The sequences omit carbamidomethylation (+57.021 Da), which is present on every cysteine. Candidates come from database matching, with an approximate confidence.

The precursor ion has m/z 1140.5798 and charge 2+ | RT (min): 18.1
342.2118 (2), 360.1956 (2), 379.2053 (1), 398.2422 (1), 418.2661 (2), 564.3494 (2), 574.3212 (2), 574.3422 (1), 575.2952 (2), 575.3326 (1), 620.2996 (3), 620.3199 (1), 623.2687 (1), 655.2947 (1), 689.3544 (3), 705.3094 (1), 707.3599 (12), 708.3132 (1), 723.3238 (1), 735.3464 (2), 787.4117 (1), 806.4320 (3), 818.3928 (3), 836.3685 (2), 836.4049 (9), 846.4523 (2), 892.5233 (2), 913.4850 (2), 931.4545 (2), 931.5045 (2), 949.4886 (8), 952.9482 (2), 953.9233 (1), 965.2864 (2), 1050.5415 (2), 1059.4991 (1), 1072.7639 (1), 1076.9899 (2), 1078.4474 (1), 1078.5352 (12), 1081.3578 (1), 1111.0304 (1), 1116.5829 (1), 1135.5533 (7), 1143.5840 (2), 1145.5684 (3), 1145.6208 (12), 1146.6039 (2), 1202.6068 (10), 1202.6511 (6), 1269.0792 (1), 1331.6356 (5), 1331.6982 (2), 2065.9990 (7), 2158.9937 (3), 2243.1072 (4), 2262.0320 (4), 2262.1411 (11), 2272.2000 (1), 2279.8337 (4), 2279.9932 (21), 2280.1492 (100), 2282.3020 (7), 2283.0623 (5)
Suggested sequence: LTYTLDEIEGPLEVSSDGTIK
Estimated confidence: 90%
Also possible: none
Modified residues: none; Formula: C100H162N22O38; Error: +1.3 ppm; Share of listed intensity explained: 60%; Backbone bonds with an ion: 9 of 20; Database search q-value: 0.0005; Protein match: 33 kDa subunit of oxygen evolving system of photosystem II (Os01g0501800, Q943W1); Protein positions: 168-188; Species: Oryza sativa; Neutral mass: 2279.145 Da; Order taken from the database: L1-T2, Y3-D6, P11-E13, V14-S15, S16-D17, G18-K21
Peak identities:
360.1956: b3-H2O
418.2661: y4
574.3212: b5-H2O
620.3199: y6
689.3544: b6-H2O
707.3599: b6
787.4117: y15 2+
806.4320: y8
818.3928: b7-H2O
836.4049: b7
949.4886: b8
1050.5415: a9
1078.5352: b9
1135.5533: b10
1145.6208: y11
1202.6068: y12
2065.9990: y19
2280.1492: precursor

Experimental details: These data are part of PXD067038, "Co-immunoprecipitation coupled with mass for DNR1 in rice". The origin of the sample is Oryza sativa. Recorded for this sample: strain: Zhonghua 11; genotype: pAct::DNR1-Flag transgenic; treatment: anti-Flag co-immunoprecipitation of DNR1-Flag; extract: anti-Flag immunoprecipitate, gel band. The peptides result from digestion with trypsin. The instrument was autoflex, and the fragmentation method was CID.